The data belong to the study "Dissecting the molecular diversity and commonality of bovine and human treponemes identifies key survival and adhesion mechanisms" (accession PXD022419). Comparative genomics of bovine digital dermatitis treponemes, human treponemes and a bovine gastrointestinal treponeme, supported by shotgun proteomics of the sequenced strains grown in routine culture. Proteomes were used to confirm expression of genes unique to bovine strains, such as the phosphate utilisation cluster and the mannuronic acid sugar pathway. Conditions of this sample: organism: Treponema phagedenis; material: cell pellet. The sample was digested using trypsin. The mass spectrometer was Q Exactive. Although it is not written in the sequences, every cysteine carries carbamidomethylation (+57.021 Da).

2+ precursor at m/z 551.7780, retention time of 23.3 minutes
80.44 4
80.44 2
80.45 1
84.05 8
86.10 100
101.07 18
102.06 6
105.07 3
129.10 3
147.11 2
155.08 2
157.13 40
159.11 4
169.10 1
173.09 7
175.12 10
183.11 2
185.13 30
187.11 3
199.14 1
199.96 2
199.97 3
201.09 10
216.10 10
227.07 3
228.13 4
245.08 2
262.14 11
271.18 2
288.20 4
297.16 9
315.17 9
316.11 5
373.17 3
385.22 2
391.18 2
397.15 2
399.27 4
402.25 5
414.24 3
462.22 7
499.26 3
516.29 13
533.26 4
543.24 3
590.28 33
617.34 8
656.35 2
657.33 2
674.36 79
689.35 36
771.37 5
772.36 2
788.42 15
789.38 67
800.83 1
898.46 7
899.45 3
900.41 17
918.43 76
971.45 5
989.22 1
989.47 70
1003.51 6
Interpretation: IAEDGTNNIR (prob. 0.99)
Elemental formula: C44H75N15O18
Monoisotopic mass: 1101.5415 Da
Precursor mass error: -0.0 ppm
Explained intensity: 74%
Backbone bonds with an ion: 9 of 9
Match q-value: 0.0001
Observed mass: 1101.541 Da
Order taken from the database: none
Fragment assignments: 84.05 imm. E-H2O; 86.10 imm. L/I; 102.06 imm. E; 157.13 a2+; 173.09 int(AE-CO); 175.12 y1+; 185.13 b2+; 201.09 int(AE); 216.10 int(TN); 227.07 int(ED-H2O); 228.13 int(NI); 245.08 int(ED); 271.18 y2-NH3+; 288.20 y2+; 316.11 int(AED); 385.22 y3-NH3+; 402.25 y3+; 499.26 y4-NH3+; 516.29 y4+; 617.34 y5+; 656.35 y6-H2O+; 657.33 y6-NH3+; 674.36 y6+; 771.37 y7-H2O+; 772.36 y7-NH3+; 789.38 y7+; 900.41 y8-H2O+; 918.43 y8+; 971.45 y9-H2O+; 989.47 y9+
Looks chimeric with: VSQVVGAAEDK, charge 2, m/z 551.79; its peaks: 147.11 y1+; 187.11 b2+; 262.14 y2+; 315.17 b3+; 391.18 y3+; 414.24 b4+; 462.22 y4+; 533.26 y5+; 590.28 y6+; 689.35 y7+; 788.42 y8+; 1003.51 y10+